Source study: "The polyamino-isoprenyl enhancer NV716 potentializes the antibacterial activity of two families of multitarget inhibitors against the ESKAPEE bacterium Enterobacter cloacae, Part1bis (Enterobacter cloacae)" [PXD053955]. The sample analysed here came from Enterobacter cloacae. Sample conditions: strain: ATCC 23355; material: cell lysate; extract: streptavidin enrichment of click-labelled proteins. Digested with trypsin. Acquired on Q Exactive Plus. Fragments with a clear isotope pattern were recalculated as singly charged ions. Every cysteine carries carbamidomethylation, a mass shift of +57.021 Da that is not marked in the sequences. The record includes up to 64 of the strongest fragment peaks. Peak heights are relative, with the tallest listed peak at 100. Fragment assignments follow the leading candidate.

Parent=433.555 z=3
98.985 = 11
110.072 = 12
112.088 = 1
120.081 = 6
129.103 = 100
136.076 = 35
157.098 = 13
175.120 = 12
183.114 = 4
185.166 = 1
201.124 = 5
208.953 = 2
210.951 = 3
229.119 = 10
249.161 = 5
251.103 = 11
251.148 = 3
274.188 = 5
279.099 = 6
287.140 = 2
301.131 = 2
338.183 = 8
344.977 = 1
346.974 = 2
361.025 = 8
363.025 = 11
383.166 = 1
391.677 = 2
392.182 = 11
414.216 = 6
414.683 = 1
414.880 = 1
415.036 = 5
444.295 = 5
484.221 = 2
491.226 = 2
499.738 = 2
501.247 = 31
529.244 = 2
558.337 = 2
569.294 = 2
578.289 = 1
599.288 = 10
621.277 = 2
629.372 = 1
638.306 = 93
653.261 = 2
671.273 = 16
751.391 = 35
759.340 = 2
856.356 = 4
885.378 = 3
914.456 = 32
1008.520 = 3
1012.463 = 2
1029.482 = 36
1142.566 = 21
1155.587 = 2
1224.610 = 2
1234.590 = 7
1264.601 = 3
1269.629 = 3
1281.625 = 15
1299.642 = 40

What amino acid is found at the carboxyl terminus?
Residue: arginine (R).

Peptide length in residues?
Peptide length = 10 residues.

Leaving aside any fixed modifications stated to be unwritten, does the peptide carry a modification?
No reportable modification.

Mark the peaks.
175.120	y1
338.183	y2
501.247	y3
638.306	y4
751.391	y5
914.456	y6
1029.482	y7
1142.566	y8
157.098	b2
484.221	y3-17
621.277	y4-17
1012.463	y7-17
1224.610	y9-17
129.103	a2
201.124	internal LD-28
229.119	internal LD
251.103	internal DY-28
279.099	internal DY
301.131	internal HY
392.182	internal LDY
414.216	internal YLH
529.244	internal DYLH
110.072	immonium H
112.088	immonium R-17
136.076	immonium Y

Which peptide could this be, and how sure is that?
GVLDYLHYYR, probability 99%

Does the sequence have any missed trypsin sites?
Count: 0.